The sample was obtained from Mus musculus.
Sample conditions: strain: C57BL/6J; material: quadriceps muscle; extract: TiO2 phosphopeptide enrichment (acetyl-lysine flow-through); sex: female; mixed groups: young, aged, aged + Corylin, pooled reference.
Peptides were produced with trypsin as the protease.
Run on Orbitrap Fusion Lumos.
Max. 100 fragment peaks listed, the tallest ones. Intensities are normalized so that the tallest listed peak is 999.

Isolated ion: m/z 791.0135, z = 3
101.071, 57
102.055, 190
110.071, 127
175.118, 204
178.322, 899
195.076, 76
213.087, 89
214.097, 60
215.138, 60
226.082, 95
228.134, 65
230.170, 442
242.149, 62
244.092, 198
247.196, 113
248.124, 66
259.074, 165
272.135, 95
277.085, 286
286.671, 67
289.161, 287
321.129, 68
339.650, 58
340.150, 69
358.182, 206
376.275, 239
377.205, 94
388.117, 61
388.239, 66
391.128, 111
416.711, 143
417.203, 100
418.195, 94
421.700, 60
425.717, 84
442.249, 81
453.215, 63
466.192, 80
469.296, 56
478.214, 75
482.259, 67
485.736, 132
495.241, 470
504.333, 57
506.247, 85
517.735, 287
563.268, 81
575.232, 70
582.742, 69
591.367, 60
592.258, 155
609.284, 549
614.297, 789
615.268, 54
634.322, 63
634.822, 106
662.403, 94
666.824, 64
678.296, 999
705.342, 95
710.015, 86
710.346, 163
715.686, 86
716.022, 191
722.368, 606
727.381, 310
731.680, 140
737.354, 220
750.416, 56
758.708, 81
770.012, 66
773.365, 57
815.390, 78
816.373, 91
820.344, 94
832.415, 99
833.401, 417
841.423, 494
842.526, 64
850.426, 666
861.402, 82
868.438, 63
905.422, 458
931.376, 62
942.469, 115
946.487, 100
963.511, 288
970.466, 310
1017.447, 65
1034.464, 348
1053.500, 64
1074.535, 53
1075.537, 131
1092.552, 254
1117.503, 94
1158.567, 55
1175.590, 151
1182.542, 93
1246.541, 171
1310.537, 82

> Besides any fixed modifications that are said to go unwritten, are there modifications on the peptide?
Yes. Reportable: a TMT 6/10/11-plex tag on the N-terminus, oxidation on M1, oxidation on M8 and phosphorylation on S15.

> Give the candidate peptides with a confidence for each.
[TMT6plex]-M[Oxidation]EGDLNEM[Oxidation]EIQLNHS[Phospho]NR
Assignment confidence: high

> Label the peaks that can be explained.
101.071 is imm. Q, 102.055 is imm. E, 110.071 is imm. H, 175.118 is y1, 230.170 is intact tag, 248.124 is y4-H3PO4(2+), 272.135 is y2-NH3, 289.161 is y2, 358.182 is y3-H3PO4, 377.205 is b1, 391.128 is NEM[Oxidation] internal, 425.717 is y7-H3PO4(2+), 442.249 is b2-CH4SO, 466.192 is y7-NH3(2+), 482.259 is y8-H3PO4(2+), 495.241 is y4-H3PO4, 506.247 is b2, 563.268 is b3, 609.284 is y5-H3PO4, 614.297 is b4-CH4SO, 678.296 is b4, 722.368 is y6-H3PO4, 727.381 is b5-CH4SO, 773.365 is b5-H2O, 820.344 is y6, 841.423 is b6-CH4SO, 850.426 is y7-H3PO4, 905.422 is b6, 931.376 is y7-NH3, 963.511 is y8-H3PO4, 970.466 is b7-CH4SO, 1017.447 is b7-NH3, 1034.464 is b7, 1092.552 is y9-H3PO4, 1117.503 is b8-CH4SO, 1246.541 is b9-CH4SO, 1310.537 is b9

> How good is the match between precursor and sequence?
The calculated value is m/z 791.0134, and the resulting error is +0.1 ppm.

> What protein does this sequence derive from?
Myosin-2 (Myh2, G3UW82), residues 1625 to 1641 (other genes whose proteins hold it: 1).